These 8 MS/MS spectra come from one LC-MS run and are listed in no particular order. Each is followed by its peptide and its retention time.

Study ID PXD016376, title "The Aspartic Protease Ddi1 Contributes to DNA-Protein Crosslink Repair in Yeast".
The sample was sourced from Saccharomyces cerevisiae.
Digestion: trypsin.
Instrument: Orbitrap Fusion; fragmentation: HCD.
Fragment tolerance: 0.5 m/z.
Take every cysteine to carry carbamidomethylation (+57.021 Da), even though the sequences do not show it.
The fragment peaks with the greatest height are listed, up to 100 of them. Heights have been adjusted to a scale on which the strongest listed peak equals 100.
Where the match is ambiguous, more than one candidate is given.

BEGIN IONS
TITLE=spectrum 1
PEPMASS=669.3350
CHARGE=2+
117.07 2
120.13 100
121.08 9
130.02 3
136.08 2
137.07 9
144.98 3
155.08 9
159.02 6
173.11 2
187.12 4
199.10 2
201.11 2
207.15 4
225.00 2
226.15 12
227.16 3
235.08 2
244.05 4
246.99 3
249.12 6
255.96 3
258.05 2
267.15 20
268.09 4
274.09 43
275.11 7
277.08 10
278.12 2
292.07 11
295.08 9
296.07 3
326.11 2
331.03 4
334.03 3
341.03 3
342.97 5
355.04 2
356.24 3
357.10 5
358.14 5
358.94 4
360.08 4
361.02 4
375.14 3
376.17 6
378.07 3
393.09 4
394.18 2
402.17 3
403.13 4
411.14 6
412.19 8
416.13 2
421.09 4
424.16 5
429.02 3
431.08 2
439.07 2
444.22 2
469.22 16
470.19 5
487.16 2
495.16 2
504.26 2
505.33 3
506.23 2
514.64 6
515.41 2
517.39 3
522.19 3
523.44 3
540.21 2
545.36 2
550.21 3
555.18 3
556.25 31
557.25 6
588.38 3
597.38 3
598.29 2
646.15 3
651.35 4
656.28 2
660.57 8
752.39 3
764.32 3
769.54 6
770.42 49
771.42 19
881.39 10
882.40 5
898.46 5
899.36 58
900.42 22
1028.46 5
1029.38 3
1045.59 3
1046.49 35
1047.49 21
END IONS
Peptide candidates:
#1 GSFFETLSGWAK[Label:13C(6)15N(2)] [99%]
Marked peaks: a2 117.07 | imm(F) 120.13 | y1-H2O 137.07 | b2 144.98 | y1 155.08 | imm(W) 159.02 | y2 226.15 | b3-H2O 274.09 | b3 292.07 | a4 411.14 | y3 412.19 | b4-H2O 421.09 | b4 439.07 | y4 469.22 | y4 13C 470.19 | a5 540.21 | b5-H2O 550.21 | y5 556.25 | y5 13C 557.25 | precursor-H2O(2+) 660.57 | y7-H2O 752.39 | b7-H2O 764.32 | y7 770.42 | y7 13C 771.42 | y8-H2O 881.39 | y8 899.36 | y8 13C 900.42 | y9-H2O 1028.46 | y9 1046.49 | y9 13C 1047.49
tR = 64.7 min

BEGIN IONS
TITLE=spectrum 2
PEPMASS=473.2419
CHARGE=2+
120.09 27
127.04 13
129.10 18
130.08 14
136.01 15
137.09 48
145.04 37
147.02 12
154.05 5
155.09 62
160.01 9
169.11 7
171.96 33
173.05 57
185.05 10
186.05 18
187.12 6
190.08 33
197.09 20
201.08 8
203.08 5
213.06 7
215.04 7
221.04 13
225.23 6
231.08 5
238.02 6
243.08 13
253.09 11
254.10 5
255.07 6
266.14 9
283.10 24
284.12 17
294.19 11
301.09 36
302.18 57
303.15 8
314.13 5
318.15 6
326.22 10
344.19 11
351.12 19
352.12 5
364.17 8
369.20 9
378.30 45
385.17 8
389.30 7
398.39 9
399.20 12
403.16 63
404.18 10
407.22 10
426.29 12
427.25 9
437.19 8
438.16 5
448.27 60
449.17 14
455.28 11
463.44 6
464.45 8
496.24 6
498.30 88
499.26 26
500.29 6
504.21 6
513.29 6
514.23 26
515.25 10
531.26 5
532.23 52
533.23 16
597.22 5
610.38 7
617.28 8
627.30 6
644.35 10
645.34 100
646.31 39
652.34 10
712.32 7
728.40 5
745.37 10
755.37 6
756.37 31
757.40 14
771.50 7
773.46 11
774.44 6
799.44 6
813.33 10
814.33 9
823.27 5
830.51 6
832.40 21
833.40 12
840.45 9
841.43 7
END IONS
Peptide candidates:
#1 DGQLETFK[Label:13C(6)15N(2)] [99%]
Marked peaks: imm(F) 120.09 | y1-H2O 137.09 | a2 145.04 | y1 155.09 | b2 173.05 | b3-H2O 283.10 | b3 301.09 | y2 302.18 | y3-H2O 385.17 | y3 403.16 | y3 13C 404.18 | y4-H2O 514.23 | y4 532.23 | y4 13C 533.23 | b6 644.35 | y5 645.34 | y5 13C 646.31 | y6-H2O 755.37 | y6 773.46 | y7 830.51
tR = 32.4 min

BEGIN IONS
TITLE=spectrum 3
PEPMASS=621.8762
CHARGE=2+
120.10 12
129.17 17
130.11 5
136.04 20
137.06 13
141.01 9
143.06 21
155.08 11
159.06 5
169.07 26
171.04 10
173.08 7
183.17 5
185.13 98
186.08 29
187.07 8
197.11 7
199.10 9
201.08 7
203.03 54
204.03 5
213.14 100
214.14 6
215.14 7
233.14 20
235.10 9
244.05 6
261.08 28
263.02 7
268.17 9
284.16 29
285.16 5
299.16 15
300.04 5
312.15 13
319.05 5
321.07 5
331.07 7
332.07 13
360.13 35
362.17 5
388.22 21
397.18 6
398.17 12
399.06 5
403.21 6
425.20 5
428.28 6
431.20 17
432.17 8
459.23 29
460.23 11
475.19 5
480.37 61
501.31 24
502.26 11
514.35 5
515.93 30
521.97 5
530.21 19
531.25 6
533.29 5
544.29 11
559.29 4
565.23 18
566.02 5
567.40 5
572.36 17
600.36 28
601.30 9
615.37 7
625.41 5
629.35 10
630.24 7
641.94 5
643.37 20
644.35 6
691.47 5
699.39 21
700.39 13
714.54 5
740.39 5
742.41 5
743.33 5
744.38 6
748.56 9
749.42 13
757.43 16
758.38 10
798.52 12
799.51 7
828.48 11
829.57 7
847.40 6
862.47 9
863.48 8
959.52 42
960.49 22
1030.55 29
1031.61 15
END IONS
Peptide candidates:
#1 VIAPYVVIGKPS [99%]
Marked peaks: imm(Y) 136.04 | a2 185.13 | y2 203.03 | b2 213.14 | b3 284.16 | y3 331.07 | y4 388.22 | y9(2+) 480.37 | y5 501.31 | y10(2+) 515.93 | b5 544.29 | y11(2+) 572.36 | y6 600.36 | y6 13C 601.30 | a6 615.37 | b6-H2O 625.41 | b6 643.37 | b6 13C 644.35 | y7 699.39 | b7 742.41 | y8 862.47 | y9 959.52 | y9 13C 960.49 | y10 1030.55 | y10 13C 1031.61
tR = 49.6 min

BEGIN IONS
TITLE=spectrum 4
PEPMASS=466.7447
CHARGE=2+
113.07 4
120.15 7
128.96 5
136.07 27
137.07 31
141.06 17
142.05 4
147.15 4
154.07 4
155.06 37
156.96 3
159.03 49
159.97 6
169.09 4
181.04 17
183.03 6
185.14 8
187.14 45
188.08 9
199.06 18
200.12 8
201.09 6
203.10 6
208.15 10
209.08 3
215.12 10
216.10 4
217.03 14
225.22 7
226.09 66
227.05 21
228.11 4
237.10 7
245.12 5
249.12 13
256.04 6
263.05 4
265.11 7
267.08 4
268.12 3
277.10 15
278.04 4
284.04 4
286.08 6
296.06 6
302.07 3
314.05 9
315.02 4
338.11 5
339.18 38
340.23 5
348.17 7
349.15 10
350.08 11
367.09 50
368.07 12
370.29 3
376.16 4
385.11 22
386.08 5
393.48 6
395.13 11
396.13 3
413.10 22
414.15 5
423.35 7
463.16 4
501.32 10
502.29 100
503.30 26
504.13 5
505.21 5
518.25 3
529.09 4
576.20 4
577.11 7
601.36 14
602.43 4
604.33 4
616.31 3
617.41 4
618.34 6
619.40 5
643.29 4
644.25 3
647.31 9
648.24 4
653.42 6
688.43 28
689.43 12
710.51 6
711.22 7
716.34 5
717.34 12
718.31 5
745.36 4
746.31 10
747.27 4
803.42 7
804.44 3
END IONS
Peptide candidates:
#1 EDSVYLAK[Label:13C(6)15N(2)] [99%]
Marked peaks: imm(Y) 136.07 | y1-H2O 137.07 | y1 155.06 | y2-H2O 208.15 | a2 217.03 | y2 226.09 | b2 245.12 | b3-H2O 314.05 | y3 339.18 | b4-H2O 413.10 | b4-H2O 13C 414.15 | y4 502.29 | y4 13C 503.30 | b5-H2O 576.20 | y5 601.36 | y5 13C 602.43 | y6 688.43 | y6 13C 689.43 | y7 803.42 | y7 13C 804.44
tR = 27.7 min

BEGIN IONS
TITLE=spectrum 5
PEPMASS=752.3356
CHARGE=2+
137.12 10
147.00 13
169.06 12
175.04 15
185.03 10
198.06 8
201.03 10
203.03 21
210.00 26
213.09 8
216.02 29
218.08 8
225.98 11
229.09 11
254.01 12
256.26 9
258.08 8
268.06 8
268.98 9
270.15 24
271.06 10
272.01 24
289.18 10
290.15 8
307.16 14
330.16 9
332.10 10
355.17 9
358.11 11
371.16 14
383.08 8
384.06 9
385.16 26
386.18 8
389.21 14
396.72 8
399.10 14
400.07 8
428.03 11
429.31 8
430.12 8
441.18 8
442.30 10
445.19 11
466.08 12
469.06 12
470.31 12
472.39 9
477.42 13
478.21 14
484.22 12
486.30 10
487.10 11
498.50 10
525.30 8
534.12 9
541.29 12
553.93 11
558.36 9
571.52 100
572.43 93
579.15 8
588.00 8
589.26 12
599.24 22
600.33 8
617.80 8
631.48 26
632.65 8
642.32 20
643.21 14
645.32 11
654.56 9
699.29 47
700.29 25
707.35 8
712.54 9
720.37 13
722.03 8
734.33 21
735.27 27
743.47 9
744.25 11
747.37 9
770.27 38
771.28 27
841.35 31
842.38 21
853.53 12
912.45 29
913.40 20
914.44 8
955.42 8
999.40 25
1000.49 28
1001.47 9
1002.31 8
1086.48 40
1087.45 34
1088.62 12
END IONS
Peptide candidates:
#1 DSSQSSAAAGASVDDK[Label:13C(6)15N(2)] [99%]
Marked peaks: y1-H2O 137.12 | a2 175.04 | b2-H2O 185.03 | b2 203.03 | y2 270.15 | b3-H2O 272.01 | y3 385.16 | y3 13C 386.18 | y4 484.22 | b5-H2O 487.10 | y6 642.32 | b7-H2O 645.32 | y7 699.29 | y7 13C 700.29 | b8 734.33 | precursor-H2O(2+) 743.47 | y8 770.27 | y9 841.35 | y9 13C 842.38 | y10 912.45 | y10 13C 913.40 | y11 999.40 | y12 1086.48 | y12 13C 1087.45
tR = 20.2 min

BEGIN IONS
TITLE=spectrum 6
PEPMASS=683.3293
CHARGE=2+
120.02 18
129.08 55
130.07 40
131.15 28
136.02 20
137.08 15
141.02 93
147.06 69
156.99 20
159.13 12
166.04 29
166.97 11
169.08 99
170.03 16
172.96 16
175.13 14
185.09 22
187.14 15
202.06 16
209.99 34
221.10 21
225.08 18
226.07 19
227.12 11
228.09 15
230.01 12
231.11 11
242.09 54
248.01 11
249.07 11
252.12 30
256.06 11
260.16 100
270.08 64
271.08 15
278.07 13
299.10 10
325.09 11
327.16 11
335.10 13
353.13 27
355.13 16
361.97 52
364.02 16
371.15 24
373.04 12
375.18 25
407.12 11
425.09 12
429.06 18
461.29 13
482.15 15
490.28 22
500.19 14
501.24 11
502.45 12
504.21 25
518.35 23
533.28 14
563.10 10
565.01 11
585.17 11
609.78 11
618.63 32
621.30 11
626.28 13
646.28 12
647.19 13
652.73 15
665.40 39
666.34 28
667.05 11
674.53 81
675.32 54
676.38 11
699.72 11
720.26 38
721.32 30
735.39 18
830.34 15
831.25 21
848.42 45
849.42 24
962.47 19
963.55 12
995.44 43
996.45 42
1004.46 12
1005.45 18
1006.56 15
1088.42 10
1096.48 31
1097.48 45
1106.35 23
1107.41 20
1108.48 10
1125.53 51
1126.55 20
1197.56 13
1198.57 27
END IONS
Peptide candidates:
#1 PATTFQSEEDIK [99%]
Marked peaks: imm(F) 120.02 | y1-H2O 129.08 | a2 141.02 | y1 147.06 | b2 169.08 | a3 242.09 | b3-H2O 252.12 | y2 260.16 | b3 270.08 | b4-H2O 353.13 | b4 371.15 | y3 375.18 | a5 490.28 | b5-H2O 500.19 | y4 504.21 | b5 518.35 | b6 646.28 | precursor-H2O(2+) 674.53 | y6 720.26 | y7-H2O 830.34 | y7 848.42 | y7 13C 849.42 | y8 995.44 | b10-H2O 1088.42 | y9 1096.48 | b10 1106.35 | b10 13C 1107.41 | y10 1197.56
tR = 32.1 min

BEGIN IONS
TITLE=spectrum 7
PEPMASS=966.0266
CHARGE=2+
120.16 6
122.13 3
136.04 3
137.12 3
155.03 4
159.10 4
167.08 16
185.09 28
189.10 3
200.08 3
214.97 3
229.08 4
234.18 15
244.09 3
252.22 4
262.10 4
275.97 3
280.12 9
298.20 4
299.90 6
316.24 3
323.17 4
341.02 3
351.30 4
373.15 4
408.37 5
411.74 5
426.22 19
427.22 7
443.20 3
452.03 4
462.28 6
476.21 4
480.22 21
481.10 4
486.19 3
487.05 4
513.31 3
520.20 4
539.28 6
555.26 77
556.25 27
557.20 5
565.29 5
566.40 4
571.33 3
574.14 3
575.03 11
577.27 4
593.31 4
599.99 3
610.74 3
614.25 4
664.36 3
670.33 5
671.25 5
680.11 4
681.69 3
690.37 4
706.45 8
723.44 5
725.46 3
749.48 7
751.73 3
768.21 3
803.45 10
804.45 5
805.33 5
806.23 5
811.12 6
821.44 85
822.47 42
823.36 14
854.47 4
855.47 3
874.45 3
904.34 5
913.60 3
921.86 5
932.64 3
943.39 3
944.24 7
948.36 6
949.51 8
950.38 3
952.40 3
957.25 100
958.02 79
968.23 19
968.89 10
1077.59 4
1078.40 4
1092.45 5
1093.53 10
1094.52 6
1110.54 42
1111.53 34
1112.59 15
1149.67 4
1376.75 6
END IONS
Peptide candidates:
#1 R[Label:13C(6)15N(4)]IAELLDQQAIDEQLR[Label:13C(6)15N(4)] [99%]
Marked peaks: y1-H2O 167.08 | y1 185.09 | a2 252.22 | b2-H2O 262.10 | b2 280.12 | y2 298.20 | a3 323.17 | b3 351.30 | y3 426.22 | y3 13C 427.22 | b4-H2O 462.28 | b4 480.22 | b4 13C 481.10 | y4 555.26 | y4 13C 556.25 | a5 565.29 | b10(2+) 575.03 | b5 593.31 | y5 670.33 | b6 706.45 | b7-H2O 803.45 | b7 821.44 | b7 13C 822.47 | y7 854.47 | b8 949.51 | b8 13C 950.38 | precursor-H2O(2+) 957.25 | b9 1077.59 | y9-H2O 1092.45 | y9-NH3 1093.53 | y9-NH3 13C 1094.52 | y9 1110.54 | y9 13C 1111.53 | b12 1376.75
tR = 49.3 min

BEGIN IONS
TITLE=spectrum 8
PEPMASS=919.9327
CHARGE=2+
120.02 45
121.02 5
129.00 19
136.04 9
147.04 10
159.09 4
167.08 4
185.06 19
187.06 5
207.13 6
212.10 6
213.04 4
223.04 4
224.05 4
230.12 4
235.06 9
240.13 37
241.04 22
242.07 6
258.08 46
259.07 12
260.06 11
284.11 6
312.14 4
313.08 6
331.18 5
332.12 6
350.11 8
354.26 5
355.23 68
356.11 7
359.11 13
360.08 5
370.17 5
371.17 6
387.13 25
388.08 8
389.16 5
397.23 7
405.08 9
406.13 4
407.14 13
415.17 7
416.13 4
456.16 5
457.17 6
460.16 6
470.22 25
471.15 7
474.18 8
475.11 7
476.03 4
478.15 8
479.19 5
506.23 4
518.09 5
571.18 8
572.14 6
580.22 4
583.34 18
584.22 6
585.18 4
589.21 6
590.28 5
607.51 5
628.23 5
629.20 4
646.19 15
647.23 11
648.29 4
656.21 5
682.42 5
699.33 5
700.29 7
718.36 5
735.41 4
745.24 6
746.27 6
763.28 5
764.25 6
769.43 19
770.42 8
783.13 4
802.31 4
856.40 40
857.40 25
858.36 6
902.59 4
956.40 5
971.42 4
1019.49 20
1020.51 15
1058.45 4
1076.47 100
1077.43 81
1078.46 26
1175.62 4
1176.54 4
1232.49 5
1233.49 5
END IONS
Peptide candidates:
#1 EQFSDGVGYSWIDGLR[Label:13C(6)15N(4)] [99%]
Marked peaks: imm(F) 120.02 | imm(Y) 136.04 | imm(W) 159.09 | y1-H2O 167.08 | y1 185.06 | a2 230.12 | b2-H2O 240.13 | b2 258.08 | y3 355.23 | y3 13C 356.11 | b3-H2O 387.13 | b3 405.08 | y4 470.22 | y4 13C 471.15 | b4-H2O 474.18 | y5 583.34 | y5 13C 584.22 | b5-H2O 589.21 | b6-H2O 646.19 | b7-H2O 745.24 | b7 763.28 | y6 769.43 | y6 13C 770.42 | b8-H2O 802.31 | y7 856.40 | y7 13C 857.40 | y8 1019.49 | y8 13C 1020.51 | y9-H2O 1058.45 | y9 1076.47 | y9 13C 1077.43 | y10 1175.62 | y10 13C 1176.54
tR = 65.3 min